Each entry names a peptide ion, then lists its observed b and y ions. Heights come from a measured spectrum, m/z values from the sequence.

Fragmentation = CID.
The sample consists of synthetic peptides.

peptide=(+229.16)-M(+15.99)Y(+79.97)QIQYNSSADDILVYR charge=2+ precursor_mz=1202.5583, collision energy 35
338.182   3 <y2>
377.206   3 <b1>
437.251   15 <y3>
550.335   23 <y4>
620.235   3 <b2>
663.419   100 <y5>
748.294   8 <b3>
772.373   2 <y13²⁺>
778.446   96 <y6>
861.378   21 <b4>
893.473   18 <y7>
964.510   20 <y8>
989.436   32 <b5>
1014.459   6 <y16²⁺>
1051.542   24 <y9>
1138.574   44 <y10>
1152.500   37 <b6>
1252.617   40 <y11>
1266.543   19 <b7>
1353.575   5 <b8>
1415.680   48 <y12>
1511.644   3 <b10>
1543.739   32 <y13>
1626.671   37 <b11>
1656.823   14 <y14>
1741.698   33 <b12>
1784.881   5 <y15>
1854.782   11 <b13>
1967.866   7 <b14>

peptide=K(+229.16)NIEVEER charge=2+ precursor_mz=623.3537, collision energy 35
175.119   3 <y1>
304.162   72 <y2>
357.721   3 <b4²⁺>
407.255   3 <b5²⁺>
433.204   4 <y3>
472.308   21 <b2>
532.273   55 <y4>
536.298   2 <b7²⁺>
585.392   17 <b3>
661.315   4 <y5>
714.435   80 <b4>
774.399   6 <y6>
813.503   35 <b5>
888.442   2 <y7>
942.546   100 <b6>
1071.588   39 <b7>

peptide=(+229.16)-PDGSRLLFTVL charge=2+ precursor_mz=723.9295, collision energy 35
231.170   4 <y2>
371.706   6 <b5²⁺>
428.248   6 <b6²⁺>
442.250   54 <b2>
479.286   3 <y4>
484.790   13 <b7²⁺>
499.271   4 <b3>
558.324   21 <b8²⁺>
560.822   3 <y10²⁺>
586.303   24 <b4>
592.370   10 <y5>
608.848   70 <b9²⁺>
658.382   100 <b10²⁺>
705.455   11 <y6>
742.405   4 <b5>
861.556   1 <y7>
948.588   1 <y8>
968.573   6 <b7>
1005.609   69 <y9>
1115.641   4 <b8>
1120.636   1 <y10>
1216.689   4 <b9>

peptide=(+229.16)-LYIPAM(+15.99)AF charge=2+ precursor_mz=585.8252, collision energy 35
237.123   11 <y2>
343.254   33 <b1>
384.159   4 <y3>
455.196   20 <y4>
506.318   7 <b2>
552.249   76 <y5>
619.402   100 <b3>
665.333   4 <y6>
787.492   9 <b5>
934.527   25 <b6>
1005.564   4 <b7>

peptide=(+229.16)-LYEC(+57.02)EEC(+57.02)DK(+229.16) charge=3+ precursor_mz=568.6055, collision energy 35
376.276   58 <y1>
390.692   10 <y4²⁺>
455.213   7 <y5²⁺>
491.303   89 <y2>
506.318   46 <b2>
535.228   38 <y6²⁺>
599.750   6 <y7²⁺>
635.360   35 <b3>
651.333   100 <y3>
780.376   47 <y4>
795.391   15 <b4>
909.419   13 <y5>
924.433   14 <b5>
1053.476   4 <b6>

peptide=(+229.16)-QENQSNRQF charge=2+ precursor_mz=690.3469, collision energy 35
294.145   1 <y2>
358.229   29 <b1>
450.246   6 <y3>
487.271   49 <b2>
543.778   100 <b7²⁺>
564.289   9 <y4>
601.314   26 <b3>
607.807   74 <b8²⁺>
651.321   19 <y5>
729.373   41 <b4>
779.379   10 <y6>
816.405   26 <b5>
893.422   60 <y7>
930.448   28 <b6>
1022.465   38 <y8>
1086.549   3 <b7>

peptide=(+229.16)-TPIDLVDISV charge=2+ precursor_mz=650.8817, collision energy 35
205.118   14 <y2>
318.202   5 <y3>
331.218   5 <b1>
433.229   18 <y4>
541.355   9 <b3>
769.466   18 <b5>
868.534   50 <b6>
983.561   100 <b7>
1096.645   41 <b8>

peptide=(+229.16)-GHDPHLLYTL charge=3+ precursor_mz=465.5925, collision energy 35
132.102   1 <y1>
212.629   1 <b2²⁺>
233.150   13 <y2>
270.142   5 <b3²⁺>
387.198   3 <b5²⁺>
396.213   5 <y3>
424.251   2 <b2>
428.750   5 <y7²⁺>
443.740   4 <b6²⁺>
486.263   2 <y8²⁺>
500.282   33 <b7²⁺>
509.297   2 <y4>
539.278   47 <b3>
581.814   47 <b8²⁺>
632.338   100 <b9²⁺>
773.389   2 <b5>
856.493   1 <y7>

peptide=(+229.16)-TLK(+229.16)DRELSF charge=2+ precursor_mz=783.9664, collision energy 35
331.218   5 <b1>
444.302   3 <b2>
458.797   18 <b4²⁺>
536.848   14 <b5²⁺>
562.319   3 <y7²⁺>
601.369   25 <b6²⁺>
618.861   8 <y8²⁺>
651.346   100 <y5>
657.911   24 <b7²⁺>
701.427   61 <b8²⁺>
766.373   42 <y6>
801.560   6 <b3>
916.587   93 <b4>
1123.631   6 <y7>
1236.715   7 <y8>

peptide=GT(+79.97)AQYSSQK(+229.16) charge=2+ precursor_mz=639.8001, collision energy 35
339.703   4 <y4²⁺>
376.276   6 <y1>
438.138   3 <b4>
485.264   2 <y6²⁺>
504.334   5 <y2>
520.782   3 <y7²⁺>
591.366   100 <y3>
601.202   4 <b5>
678.398   9 <y4>
841.462   8 <y5>